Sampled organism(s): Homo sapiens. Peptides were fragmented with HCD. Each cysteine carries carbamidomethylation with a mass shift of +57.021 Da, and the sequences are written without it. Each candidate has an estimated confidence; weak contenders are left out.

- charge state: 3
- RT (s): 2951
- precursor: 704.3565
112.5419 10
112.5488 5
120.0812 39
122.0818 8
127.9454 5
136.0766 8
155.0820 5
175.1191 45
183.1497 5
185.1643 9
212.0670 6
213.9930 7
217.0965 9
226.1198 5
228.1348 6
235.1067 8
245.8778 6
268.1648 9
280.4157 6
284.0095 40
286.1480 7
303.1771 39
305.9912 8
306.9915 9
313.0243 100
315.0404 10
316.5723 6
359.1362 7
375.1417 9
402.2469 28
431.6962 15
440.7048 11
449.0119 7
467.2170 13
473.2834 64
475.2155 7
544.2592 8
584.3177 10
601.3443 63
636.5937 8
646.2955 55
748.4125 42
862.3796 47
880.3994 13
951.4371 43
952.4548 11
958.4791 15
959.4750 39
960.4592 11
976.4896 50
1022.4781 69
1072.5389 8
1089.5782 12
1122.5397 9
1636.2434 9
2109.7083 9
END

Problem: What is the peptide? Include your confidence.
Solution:
- RLM(ox)NDFSAALNNFQAVQR (prob. 99%)

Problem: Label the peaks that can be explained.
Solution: 120.0812 Imm-F; 175.1191 y1; 217.0965 internal-FS-H2O; 228.1348 internal-LN; 235.1067 internal-FS; 286.1480 y2-NH3; 303.1771 y2; 402.2469 y3; 431.6962 b7-H2O^2; 440.7048 b7^2; 467.2170 b8-H2O^2; 473.2834 y4; 584.3177 y5-NH3; 601.3443 y5; 646.2955 b5; 748.4125 y6; 862.3796 b7-H2O; 880.3994 b7; 951.4371 b8; 958.4791 b9-CH4SO; 959.4750 y8-NH3; 960.4592 b17-NH3^2; 976.4896 y8; 1022.4781 b9; 1072.5389 y9-NH3; 1089.5782 y9

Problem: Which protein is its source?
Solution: Syntaxin-12 (STX12, Q86Y82), residues 105 to 122.